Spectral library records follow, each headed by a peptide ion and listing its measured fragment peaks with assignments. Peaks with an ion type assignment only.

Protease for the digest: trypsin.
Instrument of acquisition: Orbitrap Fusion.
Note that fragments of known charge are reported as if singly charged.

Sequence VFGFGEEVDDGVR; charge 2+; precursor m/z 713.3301
BEGIN PEAKS
102.055 = 8 E immonium
120.081 = 100 F immonium
175.119 = 25 y(1)
219.149 = 51 a(2)
247.144 = 22 b(2)
304.166 = 21 b(3)
331.208 = 37 y(3)
446.235 = 10 y(4)
561.261 = 8 y(5)
660.330 = 14 y(6)
789.375 = 13 y(7)
918.414 = 12 y(8)
975.441 = 43 y(9)
END PEAKS
Probability correct: 90%